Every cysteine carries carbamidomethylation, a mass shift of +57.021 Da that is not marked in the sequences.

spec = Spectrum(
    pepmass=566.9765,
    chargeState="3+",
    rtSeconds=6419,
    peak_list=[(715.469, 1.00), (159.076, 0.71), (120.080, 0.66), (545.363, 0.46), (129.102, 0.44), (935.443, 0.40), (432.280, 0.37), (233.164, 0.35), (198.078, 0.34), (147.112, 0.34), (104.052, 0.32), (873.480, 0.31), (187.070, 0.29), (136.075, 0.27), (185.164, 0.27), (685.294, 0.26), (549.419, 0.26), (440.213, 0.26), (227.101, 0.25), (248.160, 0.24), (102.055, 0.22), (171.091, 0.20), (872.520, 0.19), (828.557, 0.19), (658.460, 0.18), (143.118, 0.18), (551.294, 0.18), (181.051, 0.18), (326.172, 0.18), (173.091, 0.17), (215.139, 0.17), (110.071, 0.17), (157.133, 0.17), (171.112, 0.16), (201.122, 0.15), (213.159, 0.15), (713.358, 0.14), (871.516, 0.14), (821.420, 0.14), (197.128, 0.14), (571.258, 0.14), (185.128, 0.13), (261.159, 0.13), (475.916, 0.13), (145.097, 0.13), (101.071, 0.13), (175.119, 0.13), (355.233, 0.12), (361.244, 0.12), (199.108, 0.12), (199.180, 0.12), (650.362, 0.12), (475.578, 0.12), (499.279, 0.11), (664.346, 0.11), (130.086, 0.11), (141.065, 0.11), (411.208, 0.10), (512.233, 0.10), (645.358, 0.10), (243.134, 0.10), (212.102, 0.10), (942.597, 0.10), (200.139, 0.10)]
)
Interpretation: DAPEVNMNLGLIALTK [99%]
Mods: none; Matched intensity: 42%; Bond coverage: 10 of 15
Assigned peaks:
imm(E) 102.06
imm(M) 104.05
y1-H2O 129.10
y1-NH3 130.09
y1 147.11
a2 159.08
b2 187.07
y2 248.16
internal-PEV 326.17
internal-GLIA 355.23
y3 361.24
y4 432.28
internal-PEVN 440.21
b5 512.23
y5 545.36
internal-PEVNMN 685.29
y7 715.47
y8 828.56
y9 942.60

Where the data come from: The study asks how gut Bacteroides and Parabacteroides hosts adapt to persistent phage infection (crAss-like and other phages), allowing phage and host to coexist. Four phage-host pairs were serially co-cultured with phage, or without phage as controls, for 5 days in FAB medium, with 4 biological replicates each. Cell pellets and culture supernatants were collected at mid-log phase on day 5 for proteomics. Proteolysis: trypsin. Instrument: Orbitrap Exploris 480; fragmentation: HCD.